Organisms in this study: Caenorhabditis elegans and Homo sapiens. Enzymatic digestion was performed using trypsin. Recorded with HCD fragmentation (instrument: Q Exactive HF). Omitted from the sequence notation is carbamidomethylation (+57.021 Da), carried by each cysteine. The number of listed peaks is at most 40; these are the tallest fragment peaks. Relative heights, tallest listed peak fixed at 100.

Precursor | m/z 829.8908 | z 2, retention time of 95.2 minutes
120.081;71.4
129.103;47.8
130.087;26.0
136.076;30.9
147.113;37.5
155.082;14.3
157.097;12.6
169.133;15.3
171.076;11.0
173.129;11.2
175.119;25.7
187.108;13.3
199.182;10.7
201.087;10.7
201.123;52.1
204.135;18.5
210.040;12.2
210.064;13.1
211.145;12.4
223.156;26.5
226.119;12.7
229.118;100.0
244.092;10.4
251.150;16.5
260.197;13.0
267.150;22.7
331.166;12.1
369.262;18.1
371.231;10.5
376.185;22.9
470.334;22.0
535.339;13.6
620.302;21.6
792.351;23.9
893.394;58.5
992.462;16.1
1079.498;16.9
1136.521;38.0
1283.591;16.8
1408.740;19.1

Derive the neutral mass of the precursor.
It is 1657.767 Da, since (m/z − 1.00728) × 2 gives that value.

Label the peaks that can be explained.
{"y1 +K": 147.113, "y2 +G": 204.135, "y6": 620.302, "y8 +GD": 792.351, "y9 +T": 893.394, "y10 +V": 992.462, "y11 +S": 1079.498, "y12 +G": 1136.521, "y13 +F": 1283.591, "b2 +VE": 229.118, "b3 +F": 376.185, "y1-H2O": 129.103, "y1-NH3": 130.087, "y2-NH3": 187.108, "a2": 201.123, "F immonium": 120.081}

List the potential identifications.
VEFFGSVTGDNQSSGK
Confidence: 99%
Alternatives: none close

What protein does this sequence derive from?
FACT complex subunit spt-16 (spt-16, Q9N5R9, Caenorhabditis elegans), residues 84 to 99.

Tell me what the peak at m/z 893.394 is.
The annotation at m/z 893.394 is y9, which stands for the last 9 residues (TGDNQSSGK), charge 1+.